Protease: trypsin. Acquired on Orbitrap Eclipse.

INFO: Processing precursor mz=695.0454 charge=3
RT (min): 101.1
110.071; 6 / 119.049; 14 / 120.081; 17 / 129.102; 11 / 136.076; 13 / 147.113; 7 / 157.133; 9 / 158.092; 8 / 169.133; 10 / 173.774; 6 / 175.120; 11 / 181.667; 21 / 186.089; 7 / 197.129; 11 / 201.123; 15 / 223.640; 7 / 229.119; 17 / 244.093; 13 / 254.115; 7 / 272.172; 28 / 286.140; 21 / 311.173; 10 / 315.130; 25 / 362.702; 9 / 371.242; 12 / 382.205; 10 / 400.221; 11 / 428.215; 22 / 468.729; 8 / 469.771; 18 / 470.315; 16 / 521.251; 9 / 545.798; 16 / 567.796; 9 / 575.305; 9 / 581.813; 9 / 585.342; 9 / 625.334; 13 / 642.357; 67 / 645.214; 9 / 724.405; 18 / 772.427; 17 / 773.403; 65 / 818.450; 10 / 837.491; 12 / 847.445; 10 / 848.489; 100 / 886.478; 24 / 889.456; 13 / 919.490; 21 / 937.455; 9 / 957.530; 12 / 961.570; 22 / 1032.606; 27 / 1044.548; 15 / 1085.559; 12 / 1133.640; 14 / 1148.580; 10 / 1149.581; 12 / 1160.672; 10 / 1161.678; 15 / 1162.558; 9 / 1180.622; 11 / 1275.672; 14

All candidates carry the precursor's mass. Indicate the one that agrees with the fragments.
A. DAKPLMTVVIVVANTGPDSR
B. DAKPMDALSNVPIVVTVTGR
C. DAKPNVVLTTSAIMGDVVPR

Which one? C, DAKPNVVLTTSAIMGDVVPR. b and y ion matches: 1 for A, 1 for B and 15 for C.

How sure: firm, 99%
Assignments: 158.092 = y1-NH3, 175.120 = y1, 272.172 = y2, 311.173 = int. PNV, 362.702 = b7^2, 371.242 = y3, 469.771 = b9^2, 470.315 = y4, 585.342 = y5, 625.334 = b6, 642.357 = y6, 724.405 = b7, 773.403 = y7, 837.491 = b8, 886.478 = y8, 957.530 = y9, 1044.548 = y10, 1180.622 = b12-NH3